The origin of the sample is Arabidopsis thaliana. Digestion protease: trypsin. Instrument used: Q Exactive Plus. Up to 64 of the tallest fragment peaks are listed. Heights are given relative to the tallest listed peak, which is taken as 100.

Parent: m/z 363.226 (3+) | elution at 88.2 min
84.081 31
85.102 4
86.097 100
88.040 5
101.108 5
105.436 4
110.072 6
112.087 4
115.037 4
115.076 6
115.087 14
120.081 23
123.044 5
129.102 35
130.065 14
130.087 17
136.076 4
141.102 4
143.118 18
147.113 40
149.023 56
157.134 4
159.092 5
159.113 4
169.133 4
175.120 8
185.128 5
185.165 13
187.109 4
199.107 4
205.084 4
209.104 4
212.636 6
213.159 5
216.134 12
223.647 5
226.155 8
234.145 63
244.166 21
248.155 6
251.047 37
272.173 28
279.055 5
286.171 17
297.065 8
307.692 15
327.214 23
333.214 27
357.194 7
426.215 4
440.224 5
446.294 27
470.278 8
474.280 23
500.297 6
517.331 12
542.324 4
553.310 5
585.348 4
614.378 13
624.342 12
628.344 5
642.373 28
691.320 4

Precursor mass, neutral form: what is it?
Evaluating 3 × (m/z − 1.00728) gives 1086.656 Da.

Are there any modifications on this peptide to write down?
The answer is no.

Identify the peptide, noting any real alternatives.
GIRFPALVSK 99%

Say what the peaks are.
86.097: immonium L/I, 234.145: y2, 147.113: y1, 129.102: y1-18, 84.081: immonium K-17, 642.373: b6, 446.294: y4, 333.214: y3, 120.081: immonium F, 474.280: b4, 327.214: b3, 143.118: a2, 286.171: b5^2, 130.087: y1-17, 307.692: y6^2, 614.378: y6, 185.165: int LV-28, 216.134: y2-18, 517.331: y5, 101.108: immonium K, 213.159: int LV, 185.128: int AL, 159.113: int VS-28, 157.134: int AL-28, 112.087: immonium R-17, 187.109: int VS

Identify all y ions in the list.
y1, y2, y3, y4, y5 and y6.